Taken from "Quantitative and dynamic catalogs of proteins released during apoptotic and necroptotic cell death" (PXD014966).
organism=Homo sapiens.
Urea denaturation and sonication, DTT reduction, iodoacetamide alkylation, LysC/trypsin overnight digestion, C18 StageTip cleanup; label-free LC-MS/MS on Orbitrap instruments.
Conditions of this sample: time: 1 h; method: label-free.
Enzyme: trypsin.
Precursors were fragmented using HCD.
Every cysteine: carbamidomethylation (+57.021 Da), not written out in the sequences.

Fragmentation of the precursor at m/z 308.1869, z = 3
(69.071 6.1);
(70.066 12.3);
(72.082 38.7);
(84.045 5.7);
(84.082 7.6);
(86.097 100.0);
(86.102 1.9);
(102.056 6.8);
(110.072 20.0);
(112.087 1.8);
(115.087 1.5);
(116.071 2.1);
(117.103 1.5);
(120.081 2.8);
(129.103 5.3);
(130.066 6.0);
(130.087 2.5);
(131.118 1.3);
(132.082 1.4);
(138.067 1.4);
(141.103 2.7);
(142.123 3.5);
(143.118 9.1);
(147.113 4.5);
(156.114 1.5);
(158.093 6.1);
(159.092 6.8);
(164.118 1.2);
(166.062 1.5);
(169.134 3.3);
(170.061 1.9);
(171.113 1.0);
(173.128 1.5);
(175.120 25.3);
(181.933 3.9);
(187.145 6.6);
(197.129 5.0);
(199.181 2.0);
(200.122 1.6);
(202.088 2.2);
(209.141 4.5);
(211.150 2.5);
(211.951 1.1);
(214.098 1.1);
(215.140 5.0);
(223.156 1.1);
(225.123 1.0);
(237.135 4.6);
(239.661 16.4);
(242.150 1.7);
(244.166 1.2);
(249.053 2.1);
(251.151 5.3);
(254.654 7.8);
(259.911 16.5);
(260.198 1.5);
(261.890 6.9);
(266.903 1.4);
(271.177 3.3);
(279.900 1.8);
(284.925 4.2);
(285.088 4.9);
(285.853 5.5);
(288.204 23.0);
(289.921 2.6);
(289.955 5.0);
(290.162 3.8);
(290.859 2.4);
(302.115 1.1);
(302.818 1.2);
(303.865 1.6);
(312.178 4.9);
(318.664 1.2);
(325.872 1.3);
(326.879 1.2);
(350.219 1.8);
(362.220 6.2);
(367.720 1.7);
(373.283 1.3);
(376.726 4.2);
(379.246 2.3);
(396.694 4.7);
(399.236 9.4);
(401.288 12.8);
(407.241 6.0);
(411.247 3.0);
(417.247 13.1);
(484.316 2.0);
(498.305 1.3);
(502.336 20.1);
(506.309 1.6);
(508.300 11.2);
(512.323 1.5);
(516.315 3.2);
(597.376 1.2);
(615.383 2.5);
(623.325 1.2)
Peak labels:
  175.120 y1 +R
  288.204 y2 +I
  417.247 y3 +E
  516.315 y4 +V
  615.383 y5 +V
  376.726 y6 2+ +H
  171.113 b2 +GL
  407.241 b4 +HV
  506.309 b5 +V
  158.093 y1-NH3
  271.177 y2-NH3
  399.236 y3-H2O
  200.122 y3-H2O 2+
  498.305 y4-H2O
  597.376 y5-H2O
  367.720 y6-H2O 2+
  290.162 b3-H2O
  143.118 a2
  379.246 a4
  209.141 internal HV-CO
  223.156 internal LH-CO
  237.135 internal HV
  251.151 internal LH
  350.219 internal LHV
  72.082 imm(V)
  84.045 imm(E-H2O)
  86.097 imm(L/I)
  102.056 imm(E)
  110.072 imm(H)
  112.087 imm(R-NH3)
ID: GLHVVEIR - 0.99
PTMs: none
From protein: Small ribosomal subunit protein uS5m (MRPS5, P82675)
Measured neutral mass: 921.539 Da
Residues whose order the peaks leave open: G1-L2